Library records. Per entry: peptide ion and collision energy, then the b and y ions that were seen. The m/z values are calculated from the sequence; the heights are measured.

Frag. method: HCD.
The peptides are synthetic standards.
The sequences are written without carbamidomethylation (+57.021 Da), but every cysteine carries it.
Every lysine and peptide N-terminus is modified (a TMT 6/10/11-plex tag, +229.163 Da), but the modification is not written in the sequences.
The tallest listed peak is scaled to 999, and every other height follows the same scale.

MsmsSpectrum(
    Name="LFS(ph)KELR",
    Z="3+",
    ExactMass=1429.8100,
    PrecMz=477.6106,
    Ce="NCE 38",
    msms={175.1190: (539, "y(1)"), 288.2030: (999, "y(2)"), 343.2543: (140, "b(1)"), 387.7554: (90, "y(4)++"), 417.2456: (30, "y(3)"), 490.3227: (40, "b(2)"), 572.3144: (50, "b(5)++"), 628.8564: (20, "b(6)++")}
)

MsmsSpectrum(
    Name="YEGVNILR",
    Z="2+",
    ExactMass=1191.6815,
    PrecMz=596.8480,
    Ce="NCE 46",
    msms={175.1190: (999, "y(1)"), 288.2030: (143, "y(2)"), 393.2336: (333, "b(1)"), 401.2871: (95, "y(3)"), 515.3300: (48, "y(4)"), 522.2761: (380, "b(2)"), 579.2976: (904, "b(3)"), 671.4199: (238, "y(6)"), 678.3660: (619, "b(4)"), 792.4089: (856, "b(5)"), 800.4625: (95, "y(7)")}
)

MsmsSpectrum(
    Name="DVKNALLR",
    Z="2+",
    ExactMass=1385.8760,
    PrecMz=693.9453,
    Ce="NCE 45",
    msms={175.1190: (999, "y(1)"), 288.2030: (90, "y(2)"), 345.1971: (679, "b(1)"), 401.2871: (80, "y(3)"), 444.2656: (280, "b(2)"), 458.2868: (330, "b(4)++"), 472.3242: (150, "y(4)"), 493.8054: (340, "b(5)++"), 521.8503: (150, "y(7)++"), 550.3474: (140, "b(6)++"), 586.3671: (90, "y(5)"), 606.8895: (50, "b(7)++"), 915.5664: (290, "b(4)"), 986.6035: (130, "b(5)"), 1042.6935: (280, "y(7)"), 1099.6876: (50, "b(6)")}
)

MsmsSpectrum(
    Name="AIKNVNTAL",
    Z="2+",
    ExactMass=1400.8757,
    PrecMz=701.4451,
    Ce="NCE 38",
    msms={132.1019: (20, "y(1)"), 203.1390: (40, "y(2)"), 301.2073: (250, "b(1)"), 304.1867: (10, "y(3)"), 414.2914: (130, "b(2)"), 443.2997: (410, "b(4)++"), 492.8340: (380, "b(5)++"), 549.8554: (999, "b(6)++"), 600.3793: (759, "b(7)++"), 635.8978: (400, "b(8)++"), 771.5493: (30, "b(3)"), 885.5922: (60, "b(4)"), 984.6606: (30, "b(5)"), 988.5989: (60, "y(7)"), 1098.7035: (40, "b(6)"), 1101.6830: (40, "y(8)")}
)

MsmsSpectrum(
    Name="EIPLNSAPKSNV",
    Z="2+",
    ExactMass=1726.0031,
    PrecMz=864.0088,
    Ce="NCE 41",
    msms={359.2128: (999, "b(1)"), 472.2969: (300, "b(2)"), 569.3496: (40, "b(3)"), 676.4191: (20, "y(4)"), 682.4337: (30, "b(4)"), 773.4719: (300, "y(5)"), 796.4766: (40, "b(5)"), 844.5090: (40, "y(6)"), 883.5087: (30, "b(6)"), 931.5410: (20, "y(7)"), 954.5458: (20, "b(7)"), 1045.5840: (20, "y(8)"), 1255.7208: (30, "y(10)")}
)